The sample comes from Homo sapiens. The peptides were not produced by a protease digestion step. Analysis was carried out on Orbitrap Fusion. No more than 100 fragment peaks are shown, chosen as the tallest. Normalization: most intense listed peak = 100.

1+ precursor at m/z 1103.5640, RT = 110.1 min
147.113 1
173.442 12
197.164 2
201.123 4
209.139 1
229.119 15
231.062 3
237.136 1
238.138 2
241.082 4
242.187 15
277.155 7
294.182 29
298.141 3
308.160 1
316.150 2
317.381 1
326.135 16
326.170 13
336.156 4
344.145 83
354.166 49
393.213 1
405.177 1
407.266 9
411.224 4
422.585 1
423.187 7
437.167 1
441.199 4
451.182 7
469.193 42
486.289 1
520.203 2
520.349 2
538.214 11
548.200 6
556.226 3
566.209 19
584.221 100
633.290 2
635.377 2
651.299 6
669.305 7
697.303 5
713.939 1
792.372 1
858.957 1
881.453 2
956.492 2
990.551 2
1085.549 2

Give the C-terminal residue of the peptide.
F (phenylalanine).

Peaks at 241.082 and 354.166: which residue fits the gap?
A residue mass of 113.084, that of leucine or isoleucine (L/I), matches the observed gap of 113.084.

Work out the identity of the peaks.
{"y2": 294.182, "y3": 407.266, "y4": 520.349, "y5": 635.377, "b2": 241.082, "b3": 354.166, "b4": 469.193, "b5": 584.221, "b6": 697.303, "b4-H2O": 451.182, "b5-H2O": 566.209, "b7-H2O": 792.372, "a3": 326.170, "a4": 441.199, "a5": 556.226, "a6": 669.305, "precursor-H2O": 1085.549, "int LD-CO": 201.123, "int LD": 229.119, "int DD": 231.062, "int LK": 242.187, "int LDD": 344.145}

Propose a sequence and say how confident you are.
1. [Gln->pyro-Glu]-QELDDILKF: 99%